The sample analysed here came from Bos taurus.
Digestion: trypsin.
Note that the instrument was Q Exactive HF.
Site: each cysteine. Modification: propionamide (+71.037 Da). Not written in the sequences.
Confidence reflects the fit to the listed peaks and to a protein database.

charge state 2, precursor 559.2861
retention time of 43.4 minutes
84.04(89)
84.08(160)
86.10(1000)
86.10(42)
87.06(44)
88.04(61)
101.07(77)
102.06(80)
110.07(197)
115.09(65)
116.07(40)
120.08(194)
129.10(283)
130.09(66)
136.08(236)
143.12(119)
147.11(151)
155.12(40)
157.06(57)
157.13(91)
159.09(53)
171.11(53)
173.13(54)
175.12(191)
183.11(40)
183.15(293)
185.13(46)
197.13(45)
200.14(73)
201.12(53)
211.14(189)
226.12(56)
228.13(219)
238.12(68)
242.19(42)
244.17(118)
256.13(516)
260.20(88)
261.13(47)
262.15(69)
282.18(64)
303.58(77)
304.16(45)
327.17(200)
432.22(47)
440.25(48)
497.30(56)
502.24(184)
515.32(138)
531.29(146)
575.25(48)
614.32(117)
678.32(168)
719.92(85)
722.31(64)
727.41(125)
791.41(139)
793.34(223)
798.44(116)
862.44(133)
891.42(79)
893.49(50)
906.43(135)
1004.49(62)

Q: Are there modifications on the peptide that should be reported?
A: Yes, namely formylation on the N-terminus and oxidation on M5.

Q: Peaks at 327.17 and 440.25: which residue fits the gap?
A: The distance between the peaks is 113.08, which fits the residue mass of leucine or isoleucine (L/I), 113.08.

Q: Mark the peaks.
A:
86.10,imm. L/I
256.13,b2+
228.13,a2+
327.17,b3+
175.12,y1+
678.32,y5+
531.29,y4+
791.41,y6+
862.44,y7+
614.32,y5-CH4SO+
798.44,y7-CH4SO+
84.04,imm. E-H2O
102.06,imm. E
101.07,imm. Q
238.12,b2-H2O+
157.06,b1+
440.25,b4+
432.22,y3+
304.16,y2+

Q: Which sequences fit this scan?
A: [Formyl]-QVALM[Oxidation]VQER
Confidence in the match: very likely
Alternatives: none

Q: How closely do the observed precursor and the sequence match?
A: Error in ppm: -1.9 (calculated m/z 559.2871).

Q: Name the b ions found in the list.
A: b1, b2, b3 and b4.

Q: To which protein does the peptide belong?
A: Alpha-aminoadipic semialdehyde dehydrogenase (ALDH7A1, Q2KJC9), residues 281 to 289.